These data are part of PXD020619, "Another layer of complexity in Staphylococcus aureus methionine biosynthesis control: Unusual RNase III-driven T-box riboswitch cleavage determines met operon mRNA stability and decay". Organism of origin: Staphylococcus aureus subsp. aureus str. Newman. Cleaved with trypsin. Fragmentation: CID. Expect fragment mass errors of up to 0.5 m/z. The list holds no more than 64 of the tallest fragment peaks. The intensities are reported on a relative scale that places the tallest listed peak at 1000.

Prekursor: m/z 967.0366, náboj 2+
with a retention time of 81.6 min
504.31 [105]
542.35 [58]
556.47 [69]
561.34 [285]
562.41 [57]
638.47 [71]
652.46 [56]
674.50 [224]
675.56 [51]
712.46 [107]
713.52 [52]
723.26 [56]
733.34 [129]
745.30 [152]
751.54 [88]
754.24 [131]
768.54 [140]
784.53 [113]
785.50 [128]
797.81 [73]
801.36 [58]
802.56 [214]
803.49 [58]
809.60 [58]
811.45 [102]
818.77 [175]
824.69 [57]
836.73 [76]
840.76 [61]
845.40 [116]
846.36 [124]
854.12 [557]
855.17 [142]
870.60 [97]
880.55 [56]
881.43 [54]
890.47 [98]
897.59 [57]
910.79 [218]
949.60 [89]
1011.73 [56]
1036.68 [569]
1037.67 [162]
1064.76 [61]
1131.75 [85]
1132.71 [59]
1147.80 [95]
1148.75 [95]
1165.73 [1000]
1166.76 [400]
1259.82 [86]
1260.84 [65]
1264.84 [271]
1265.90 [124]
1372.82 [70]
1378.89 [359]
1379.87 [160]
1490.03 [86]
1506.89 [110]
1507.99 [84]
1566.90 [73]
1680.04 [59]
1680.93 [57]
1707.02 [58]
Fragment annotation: 504.31 y4 | 561.34 y5 +G | 674.50 y6 +I | 802.56 y7 +Q | 1036.68 y9 +AY | 1165.73 y10 +E | 1264.84 y11 +V | 1378.89 y12 +N | 1506.89 y13 +Q | 754.24 y13²⁺ | 818.77 y14²⁺ +E | 1707.02 y15 +A | 854.12 y15²⁺ | 910.79 y16²⁺ +L | 768.54 b7 | 897.59 b8 +E | 1131.75 b10 +AY | 1259.82 b11 +Q | 1372.82 b12 +I | 1566.90 b14 +GH | 1680.04 b15 +I | 784.53 y7-H2O | 785.50 y7-NH3 | 1147.80 y10-H2O | 809.60 y14-H2O²⁺ | 652.46 b6-NH3 | 751.54 b7-NH3 | 880.55 b8-NH3 | 562.41 y5+i | 675.56 y6+i | 803.49 y7+i | 1037.67 y9+i | 1132.71 b10+i | 1166.76 y10+i | 1260.84 b11+i | 1265.90 y11+i | 1379.87 y12+i | 1507.99 y13+i | 1680.93 b15+i
Assignment: ILAEQNVEAYQIGHIVK(+8.01)
Est. probability: 99%
Modifications: a heavy SILAC label on K17
Chemical formula: C81[13C]6H141N21[15N]2O26
Bond coverage: 14 of 16
From protein: Phosphoribosylformylglycinamidine cyclo-ligase (purM, A6QFS9)
Protein positions: 315-331
Species: Staphylococcus aureus
Precursor neutral mass: 1932.059 Da